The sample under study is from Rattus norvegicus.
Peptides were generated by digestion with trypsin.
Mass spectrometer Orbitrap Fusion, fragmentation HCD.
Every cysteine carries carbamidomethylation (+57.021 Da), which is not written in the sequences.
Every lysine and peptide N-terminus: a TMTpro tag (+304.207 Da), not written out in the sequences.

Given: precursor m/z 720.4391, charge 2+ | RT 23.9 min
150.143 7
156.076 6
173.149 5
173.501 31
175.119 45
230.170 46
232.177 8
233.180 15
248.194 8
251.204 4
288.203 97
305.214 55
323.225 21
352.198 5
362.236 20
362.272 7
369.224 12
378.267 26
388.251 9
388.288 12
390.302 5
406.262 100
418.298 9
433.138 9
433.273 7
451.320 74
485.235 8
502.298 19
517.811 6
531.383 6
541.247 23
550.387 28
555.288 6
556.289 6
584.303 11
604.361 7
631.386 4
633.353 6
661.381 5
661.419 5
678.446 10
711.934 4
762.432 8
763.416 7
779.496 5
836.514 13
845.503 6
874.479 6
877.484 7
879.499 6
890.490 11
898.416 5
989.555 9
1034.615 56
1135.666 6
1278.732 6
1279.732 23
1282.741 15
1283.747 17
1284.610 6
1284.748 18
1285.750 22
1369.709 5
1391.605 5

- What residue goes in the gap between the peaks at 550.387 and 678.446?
  The two peaks differ by 128.059; this matches glutamine (Q), residue mass 128.059.

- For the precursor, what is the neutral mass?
  Applying (m/z − 1.00728) × 2 yields 1438.864 Da.

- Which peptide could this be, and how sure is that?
  TPTGTQVK (99%)

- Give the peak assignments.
  b1+ (406.262) | y1+ (451.320) | y7+ (1034.615) | cleaved tag (305.214) | y2+ (550.387) | a1+ (378.267) | y5+ (836.514) | internal-PTGTQV (584.303) | b6+ (890.490) | y3+ (678.446) | b7+ (989.555) | internal-PTGTQ (485.235) | b5+ (762.432) | b3+ (604.361) | y7++ (517.811) | y3-NH3+ (661.419) | y4+ (779.496) | b4+ (661.381)

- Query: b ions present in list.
  b1, b3, b4, b5, b6 and b7.

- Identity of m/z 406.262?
  m/z 406.262 = b1+; the first residue (T), charge 1+.

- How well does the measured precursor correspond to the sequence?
  The mass error is -0.3 ppm, as the calculated m/z is 720.4393.